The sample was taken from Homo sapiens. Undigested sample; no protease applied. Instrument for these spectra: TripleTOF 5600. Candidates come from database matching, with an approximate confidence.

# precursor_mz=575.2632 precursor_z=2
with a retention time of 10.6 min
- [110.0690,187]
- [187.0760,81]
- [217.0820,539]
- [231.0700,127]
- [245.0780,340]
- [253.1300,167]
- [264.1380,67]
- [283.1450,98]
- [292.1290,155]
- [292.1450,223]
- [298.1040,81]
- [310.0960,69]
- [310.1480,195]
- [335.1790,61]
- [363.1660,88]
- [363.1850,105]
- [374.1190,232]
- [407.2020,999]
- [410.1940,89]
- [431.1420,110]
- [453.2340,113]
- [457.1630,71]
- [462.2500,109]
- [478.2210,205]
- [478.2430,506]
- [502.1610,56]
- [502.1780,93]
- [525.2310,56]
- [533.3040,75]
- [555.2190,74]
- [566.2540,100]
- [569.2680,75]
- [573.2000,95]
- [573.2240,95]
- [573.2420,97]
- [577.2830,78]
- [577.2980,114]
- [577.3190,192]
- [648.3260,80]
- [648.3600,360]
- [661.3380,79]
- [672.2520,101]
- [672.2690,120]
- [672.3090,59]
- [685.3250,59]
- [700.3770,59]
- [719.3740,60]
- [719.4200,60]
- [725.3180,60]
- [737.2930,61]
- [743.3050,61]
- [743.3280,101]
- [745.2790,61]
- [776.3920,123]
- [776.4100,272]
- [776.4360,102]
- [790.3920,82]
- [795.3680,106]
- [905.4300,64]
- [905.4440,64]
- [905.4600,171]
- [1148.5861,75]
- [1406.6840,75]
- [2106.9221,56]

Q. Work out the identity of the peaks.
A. 253.13 (y2), 310.15 (y3), 407.20 (y4), 478.24 (y5), 577.32 (y6), 648.36 (y7), 719.37 (y8), 776.41 (y9), 905.44 (y10), 453.23 (y10^2), 245.08 (b2), 374.12 (b3), 431.14 (b4), 502.18 (b5), 573.22 (b6), 672.27 (b7), 743.33 (b8), 292.15 (y3-H2O), 555.22 (b6-H2O), 725.32 (b8-H2O), 217.08 (a2), 566.25 (parent-H2O^2), 187.08 (internal-EG), 110.07 (imm(H))

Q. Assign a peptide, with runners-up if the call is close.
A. DEEGAAVAPGHP (very high)